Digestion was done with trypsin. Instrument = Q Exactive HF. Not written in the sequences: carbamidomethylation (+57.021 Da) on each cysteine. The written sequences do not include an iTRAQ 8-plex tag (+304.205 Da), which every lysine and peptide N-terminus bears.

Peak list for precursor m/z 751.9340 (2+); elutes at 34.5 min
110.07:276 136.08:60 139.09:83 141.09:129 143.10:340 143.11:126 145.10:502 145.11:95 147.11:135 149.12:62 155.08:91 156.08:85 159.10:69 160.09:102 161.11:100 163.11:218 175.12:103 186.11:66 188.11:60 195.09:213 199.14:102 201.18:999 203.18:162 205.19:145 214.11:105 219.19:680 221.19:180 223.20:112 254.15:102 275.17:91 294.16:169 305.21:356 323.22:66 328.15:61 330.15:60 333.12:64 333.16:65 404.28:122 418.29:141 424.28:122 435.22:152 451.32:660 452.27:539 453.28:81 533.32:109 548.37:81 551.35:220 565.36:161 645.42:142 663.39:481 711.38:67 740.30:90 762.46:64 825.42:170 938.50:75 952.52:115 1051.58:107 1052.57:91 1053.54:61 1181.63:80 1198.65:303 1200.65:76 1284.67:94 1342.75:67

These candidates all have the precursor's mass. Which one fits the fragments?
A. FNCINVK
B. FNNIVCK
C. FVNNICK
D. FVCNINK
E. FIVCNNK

Select D (FVCNINK).

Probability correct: 99%
Explained peaks:
intact tag: 305.21
a1: 424.28
y1: 451.32
b1: 452.27
b2: 551.35
y2: 565.36
b3: 711.38
b4: 825.42
b5: 938.50
y5: 952.52
y6: 1051.58
b6: 1052.57